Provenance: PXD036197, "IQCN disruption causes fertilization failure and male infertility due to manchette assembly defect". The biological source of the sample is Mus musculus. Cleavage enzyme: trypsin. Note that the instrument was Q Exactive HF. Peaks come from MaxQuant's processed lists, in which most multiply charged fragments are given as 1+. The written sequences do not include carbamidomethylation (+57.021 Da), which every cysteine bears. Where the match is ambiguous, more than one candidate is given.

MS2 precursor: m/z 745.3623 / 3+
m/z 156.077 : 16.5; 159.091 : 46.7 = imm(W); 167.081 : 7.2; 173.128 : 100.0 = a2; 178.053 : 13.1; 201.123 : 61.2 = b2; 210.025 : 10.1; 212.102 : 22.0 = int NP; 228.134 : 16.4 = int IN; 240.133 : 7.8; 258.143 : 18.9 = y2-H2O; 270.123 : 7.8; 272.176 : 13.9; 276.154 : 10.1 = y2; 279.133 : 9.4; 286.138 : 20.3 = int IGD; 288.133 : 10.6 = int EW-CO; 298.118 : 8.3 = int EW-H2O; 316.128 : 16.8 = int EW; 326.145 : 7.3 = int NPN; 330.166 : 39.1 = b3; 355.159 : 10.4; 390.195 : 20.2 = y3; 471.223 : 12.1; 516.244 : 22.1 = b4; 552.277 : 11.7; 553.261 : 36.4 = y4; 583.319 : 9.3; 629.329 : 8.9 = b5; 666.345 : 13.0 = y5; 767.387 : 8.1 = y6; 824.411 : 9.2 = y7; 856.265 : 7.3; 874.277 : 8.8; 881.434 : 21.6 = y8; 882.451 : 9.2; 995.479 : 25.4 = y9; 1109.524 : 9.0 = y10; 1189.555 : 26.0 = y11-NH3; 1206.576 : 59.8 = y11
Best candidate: SLEWIGDINPNNGGTIYNQ[Deamidated]K
Confidence in the match: 0.90
Not ruled out: SLEWIGDINPNNGGTIYN[Deamidated]QK (0.10)
These differ only in where the modification sits.
Cleavages seen: 14 of 19
Taxon: Mus musculus
Observed mass: 2233.065 Da
Order taken from the database: S1-L2, G6-N9, Q19-K20